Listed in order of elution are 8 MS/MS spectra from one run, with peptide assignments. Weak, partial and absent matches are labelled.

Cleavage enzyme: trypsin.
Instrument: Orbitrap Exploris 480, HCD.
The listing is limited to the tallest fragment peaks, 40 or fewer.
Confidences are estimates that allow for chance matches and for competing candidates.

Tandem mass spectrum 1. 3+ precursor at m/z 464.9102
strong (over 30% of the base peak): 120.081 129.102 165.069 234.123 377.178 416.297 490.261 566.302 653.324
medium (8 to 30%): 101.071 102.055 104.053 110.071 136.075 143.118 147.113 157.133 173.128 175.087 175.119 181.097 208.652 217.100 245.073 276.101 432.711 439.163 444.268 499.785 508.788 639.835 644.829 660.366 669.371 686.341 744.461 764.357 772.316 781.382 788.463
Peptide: NFDEVKEDIRK - very high
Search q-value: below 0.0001
Explained peaks:
147.113: y1
416.297: y3
208.652: y3(2+)
660.366: y5
788.463: y6
444.268: y7(2+)
508.788: y8(2+)
566.302: y9(2+)
639.835: y10(2+)
129.102: y1-H2O
499.785: y8-H2O(2+)
234.123: a2
102.055: imm E
120.081: imm F

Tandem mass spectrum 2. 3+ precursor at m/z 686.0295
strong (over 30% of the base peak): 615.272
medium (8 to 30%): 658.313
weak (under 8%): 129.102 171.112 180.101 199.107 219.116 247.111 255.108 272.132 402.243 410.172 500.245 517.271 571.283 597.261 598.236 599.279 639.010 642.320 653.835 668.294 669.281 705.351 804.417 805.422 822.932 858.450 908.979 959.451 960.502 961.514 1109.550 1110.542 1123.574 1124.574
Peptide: AAPTAVVM[Oxidation]PATKGEAAEGGLAK - low
Explained peaks:
822.932: y17(2+)
858.450: y18(2+)
908.979: y19(2+)
129.102: y1-H2O
Apparently also in the isolation window: M[Oxidation]VYGVVQTETAR [z=2] - b2 247.111, b3 410.172, y6 705.351, y7 804.417, y10 1123.574

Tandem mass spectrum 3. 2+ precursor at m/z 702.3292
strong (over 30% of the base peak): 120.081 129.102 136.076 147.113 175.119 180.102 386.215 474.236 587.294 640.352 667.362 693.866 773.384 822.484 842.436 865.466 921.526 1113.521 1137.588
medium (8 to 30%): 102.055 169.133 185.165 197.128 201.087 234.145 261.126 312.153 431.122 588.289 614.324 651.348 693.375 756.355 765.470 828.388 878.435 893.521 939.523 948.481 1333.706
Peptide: EGDM[Oxidation]IDIDIPNR - high
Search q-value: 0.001
Explained peaks:
175.119: y1
386.215: y3
614.324: y5
842.436: y7
431.122: b4-H2O
102.055: a1
Apparently also in the isolation window: IM[Oxidation]NVIGEPVDEAGPLVTAHK [z=3] - y1 147.113, b2 261.126, b4 474.236, b7 773.384, y8 822.484, y9 893.521, y11 1137.588, y13 1333.706

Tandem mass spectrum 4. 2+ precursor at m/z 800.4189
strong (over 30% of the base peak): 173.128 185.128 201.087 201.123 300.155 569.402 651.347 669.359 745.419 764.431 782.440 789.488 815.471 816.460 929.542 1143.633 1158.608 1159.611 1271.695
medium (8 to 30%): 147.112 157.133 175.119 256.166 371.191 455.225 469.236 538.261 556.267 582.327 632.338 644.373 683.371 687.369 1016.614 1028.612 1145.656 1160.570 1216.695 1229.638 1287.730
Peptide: ADIAADDLSAQVAALR - high
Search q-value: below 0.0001
Explained peaks:
175.119: y1
815.471: y8
1158.608: y11
1229.638: y12
300.155: b3
371.191: b4
1159.611: y11 isotope

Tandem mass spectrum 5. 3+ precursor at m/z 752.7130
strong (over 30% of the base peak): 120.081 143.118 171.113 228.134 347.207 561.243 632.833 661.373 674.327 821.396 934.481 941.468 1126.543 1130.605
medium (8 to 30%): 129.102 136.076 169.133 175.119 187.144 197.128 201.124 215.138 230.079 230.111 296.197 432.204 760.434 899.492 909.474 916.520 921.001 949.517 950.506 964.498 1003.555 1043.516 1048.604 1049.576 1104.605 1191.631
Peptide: VAGFPQEHM[Oxidation]LPVLFIEC[Carbamidomethyl]PR - very high
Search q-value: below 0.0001
Explained peaks:
175.119: y1
432.204: y3
561.243: y4
674.327: y5
821.396: y6
934.481: y7
1130.605: y9
941.468: y15(2+)
1043.516: y17(2+)
171.113: b2
228.134: b3
1126.543: b10
909.474: y15-CH4SO(2+)
143.118: a2
169.133: internal-PV-CO
197.128: internal-PV
120.081: imm F
Apparently also in the isolation window: VTLSTSGVVPEIFR [z=2] - b2 201.124, y6 760.434, y8 916.520, y9 1003.555, y10 1104.605, y11 1191.631

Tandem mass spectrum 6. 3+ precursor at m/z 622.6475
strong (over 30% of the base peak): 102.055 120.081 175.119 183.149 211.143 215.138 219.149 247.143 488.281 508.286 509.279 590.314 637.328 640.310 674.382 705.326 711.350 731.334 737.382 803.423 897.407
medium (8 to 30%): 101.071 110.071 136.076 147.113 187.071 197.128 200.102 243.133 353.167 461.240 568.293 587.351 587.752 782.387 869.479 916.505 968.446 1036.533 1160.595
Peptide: NM[Oxidation]LDAVAVGELFSSPTAK - high
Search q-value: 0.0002
Explained peaks:
147.113: y1
590.314: y6
737.382: y7
1036.533: y10
731.334: b7
102.055: imm E
120.081: imm F
Apparently also in the isolation window: EIETLLAQADAAMYQAK [z=3] - b2 243.133, y5 640.310, y6 711.350, y7 782.387, y8 897.407, y9 968.446

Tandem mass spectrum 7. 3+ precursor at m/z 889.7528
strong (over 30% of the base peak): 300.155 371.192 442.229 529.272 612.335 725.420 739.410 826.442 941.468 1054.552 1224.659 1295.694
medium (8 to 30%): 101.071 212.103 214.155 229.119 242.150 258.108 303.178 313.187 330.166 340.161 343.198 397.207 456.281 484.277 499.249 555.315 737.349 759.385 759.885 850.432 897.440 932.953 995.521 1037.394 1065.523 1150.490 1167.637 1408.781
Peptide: TDLQYADDDIPNQLSQIENM[Oxidation]VTK - high
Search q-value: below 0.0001
Explained peaks:
737.349: y6
850.432: y7
1065.523: y9
759.385: y13(2+)
330.166: b3
1150.490: b10
101.071: imm Q
759.885: y13(2+) isotope
Apparently also in the isolation window: IDAAIAGLLDSPLPEGAR [z=2] - b2 229.119, b3 300.155, y3 303.178, b4 371.192, b5 484.277, y5 529.272, b6 555.315, b7 612.335, b8 725.420, y7 739.410, y8 826.442, y9 941.468, y10 1054.552, y11 1167.637, y12 1224.659, y13 1295.694, y14 1408.781

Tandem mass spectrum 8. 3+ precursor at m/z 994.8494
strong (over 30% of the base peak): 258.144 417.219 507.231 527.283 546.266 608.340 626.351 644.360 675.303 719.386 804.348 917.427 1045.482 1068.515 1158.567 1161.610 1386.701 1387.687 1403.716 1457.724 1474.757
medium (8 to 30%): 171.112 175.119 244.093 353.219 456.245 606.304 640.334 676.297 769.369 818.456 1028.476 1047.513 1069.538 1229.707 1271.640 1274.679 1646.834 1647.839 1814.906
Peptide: AVSITTAPSVAAVDEIADLLQLEEENQR - very high
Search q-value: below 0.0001 | Organism: Rhizobium johnstonii
Explained peaks:
175.119: y1
417.219: y3
546.266: y4
675.303: y5
804.348: y6
917.427: y7
1045.482: y8
1158.567: y9
1271.640: y10
1386.701: y11
1457.724: y12
1814.906: y15
171.112: b2
258.144: b3
644.360: b7
1028.476: y8-NH3
1069.538: y19-NH3(2+)
353.219: b4-H2O
626.351: b7-H2O
Apparently also in the isolation window: DAGVTAAEIDEVVLVGGMSR [z=2] - b3 244.093, y5 507.231, y6 606.304, y7 719.386, y8 818.456, y12 1274.679, y13 1403.716, y14 1474.757, y16 1646.834